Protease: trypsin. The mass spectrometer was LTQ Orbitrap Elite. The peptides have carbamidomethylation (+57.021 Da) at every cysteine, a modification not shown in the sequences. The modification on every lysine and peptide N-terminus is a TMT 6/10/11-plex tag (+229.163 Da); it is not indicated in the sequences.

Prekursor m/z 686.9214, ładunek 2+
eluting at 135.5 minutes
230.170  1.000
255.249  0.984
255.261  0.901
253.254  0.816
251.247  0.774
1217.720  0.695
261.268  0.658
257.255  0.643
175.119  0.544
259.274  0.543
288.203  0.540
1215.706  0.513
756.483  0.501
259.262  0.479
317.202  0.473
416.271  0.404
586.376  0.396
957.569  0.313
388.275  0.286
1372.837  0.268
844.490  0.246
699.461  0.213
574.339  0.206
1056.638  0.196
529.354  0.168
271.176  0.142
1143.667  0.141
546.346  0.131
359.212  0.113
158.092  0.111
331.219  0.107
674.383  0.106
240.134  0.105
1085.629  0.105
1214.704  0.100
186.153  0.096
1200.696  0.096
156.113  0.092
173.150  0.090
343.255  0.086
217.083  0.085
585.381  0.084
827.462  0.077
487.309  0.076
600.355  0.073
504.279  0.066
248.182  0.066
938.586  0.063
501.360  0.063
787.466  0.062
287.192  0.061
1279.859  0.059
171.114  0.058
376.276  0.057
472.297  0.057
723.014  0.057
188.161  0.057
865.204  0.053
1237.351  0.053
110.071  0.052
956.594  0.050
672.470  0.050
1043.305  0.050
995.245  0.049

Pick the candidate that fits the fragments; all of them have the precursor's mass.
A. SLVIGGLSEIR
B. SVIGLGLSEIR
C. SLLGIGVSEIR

SVIGLGLSEIR, option B. Per candidate, the matched b and y ions number 12 for A, 16 for B and 7 for C.

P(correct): 0.99
Fragment assignments: 158.092 [y1-NH3], 175.119 [y1], 230.170 [tag ion], 271.176 [y2-NH3], 288.203 [y2], 317.202 [b1], 388.275 [a2], 416.271 [b2], 501.360 [a3], 504.279 [y4], 529.354 [b3], 586.376 [b4], 674.383 [y6], 699.461 [b5], 756.483 [b6], 787.466 [y7], 827.462 [y8-NH3], 844.490 [y8], 938.586 [b8-H2O], 956.594 [b8], 957.569 [y9], 1056.638 [y10], 1085.629 [b9], 1372.837 [prec]